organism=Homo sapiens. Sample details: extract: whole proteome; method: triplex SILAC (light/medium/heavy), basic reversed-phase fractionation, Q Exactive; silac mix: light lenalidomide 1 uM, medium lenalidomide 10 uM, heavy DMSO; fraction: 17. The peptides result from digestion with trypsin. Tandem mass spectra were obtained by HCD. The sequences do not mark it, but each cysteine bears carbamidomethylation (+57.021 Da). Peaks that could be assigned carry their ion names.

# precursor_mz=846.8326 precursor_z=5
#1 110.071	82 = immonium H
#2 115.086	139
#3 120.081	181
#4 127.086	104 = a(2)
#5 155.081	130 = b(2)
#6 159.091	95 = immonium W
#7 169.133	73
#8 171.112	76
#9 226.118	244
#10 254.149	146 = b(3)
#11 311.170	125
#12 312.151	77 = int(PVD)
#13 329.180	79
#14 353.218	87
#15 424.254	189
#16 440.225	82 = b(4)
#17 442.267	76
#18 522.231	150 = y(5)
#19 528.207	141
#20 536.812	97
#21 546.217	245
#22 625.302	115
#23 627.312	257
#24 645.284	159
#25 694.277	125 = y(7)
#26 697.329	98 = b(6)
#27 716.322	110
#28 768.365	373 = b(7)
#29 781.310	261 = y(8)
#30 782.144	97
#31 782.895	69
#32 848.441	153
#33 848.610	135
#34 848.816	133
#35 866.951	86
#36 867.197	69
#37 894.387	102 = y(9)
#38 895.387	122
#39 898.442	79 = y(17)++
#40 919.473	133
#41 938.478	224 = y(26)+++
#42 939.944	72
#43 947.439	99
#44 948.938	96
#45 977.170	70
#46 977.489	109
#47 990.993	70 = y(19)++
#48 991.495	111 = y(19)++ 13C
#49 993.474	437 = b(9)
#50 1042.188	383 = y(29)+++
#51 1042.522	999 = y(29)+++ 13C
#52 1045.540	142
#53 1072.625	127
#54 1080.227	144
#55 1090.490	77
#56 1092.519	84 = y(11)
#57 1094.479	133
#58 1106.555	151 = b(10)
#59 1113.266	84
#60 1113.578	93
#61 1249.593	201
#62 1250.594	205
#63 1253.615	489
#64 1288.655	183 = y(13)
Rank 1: GPVWQEAPQLPVDPHRDTILNAIEQHPVVVISGDTGCGK - probable, 90%
Mods: only the fixed ones
Monoisotopic mass: 4229.1328 Da
Mass error: -1.5 ppm
Matched intensity: 45%
Backbone bonds with an ion: 16 of 38
Protein match: ATP-dependent RNA helicase DHX30 (DHX30, Q7L2E3)